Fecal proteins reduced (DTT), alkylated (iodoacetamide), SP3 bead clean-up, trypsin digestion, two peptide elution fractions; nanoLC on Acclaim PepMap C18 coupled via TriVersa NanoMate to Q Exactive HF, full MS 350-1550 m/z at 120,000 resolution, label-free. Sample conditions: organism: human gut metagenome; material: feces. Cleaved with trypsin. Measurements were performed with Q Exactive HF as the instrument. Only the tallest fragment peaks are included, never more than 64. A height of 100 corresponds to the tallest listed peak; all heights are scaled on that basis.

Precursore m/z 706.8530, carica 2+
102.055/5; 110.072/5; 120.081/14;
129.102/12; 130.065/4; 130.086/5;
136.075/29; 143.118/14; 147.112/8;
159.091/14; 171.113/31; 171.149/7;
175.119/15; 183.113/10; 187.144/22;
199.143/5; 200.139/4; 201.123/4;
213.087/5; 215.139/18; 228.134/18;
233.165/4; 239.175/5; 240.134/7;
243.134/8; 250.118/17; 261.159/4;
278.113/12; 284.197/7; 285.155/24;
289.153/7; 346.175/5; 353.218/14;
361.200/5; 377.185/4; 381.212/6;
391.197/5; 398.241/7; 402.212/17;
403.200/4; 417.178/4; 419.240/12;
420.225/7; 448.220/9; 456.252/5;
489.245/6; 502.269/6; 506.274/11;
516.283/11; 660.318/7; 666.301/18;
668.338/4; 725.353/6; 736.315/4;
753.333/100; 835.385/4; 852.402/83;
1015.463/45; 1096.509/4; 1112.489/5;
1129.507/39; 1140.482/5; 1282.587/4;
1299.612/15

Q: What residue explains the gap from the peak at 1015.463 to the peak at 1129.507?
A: A residue mass of 114.043, that of asparagine (N), matches the observed gap of 114.044.

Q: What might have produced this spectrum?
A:
  IGLNYVSC(+57.02)SPFR, probability 0.99

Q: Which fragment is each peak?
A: 120.081: Imm-F, 136.075: Imm-Y, 143.118: a2, 171.113: b2, 175.119: y1, 200.139: internal LN-28, 228.134: internal LN, 250.118: internal NY-28, 278.113: internal NY, 284.197: b3, 285.155: internal GLN, 381.212: b4-17, 391.197: internal LNY, 398.241: b4, 402.212: y3-17, 419.240: y3, 448.220: internal GLNY, 489.245: y4-17, 506.274: y4, 666.301: y5, 753.333: y6, 852.402: y7, 1015.463: y8, 1112.489: y9-17, 1129.507: y9, 1282.587: y11-17, 1299.612: y11

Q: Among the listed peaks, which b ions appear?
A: b2, b3 and b4.

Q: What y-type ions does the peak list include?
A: y1, y3, y4, y5, y6, y7, y8, y9 and y11.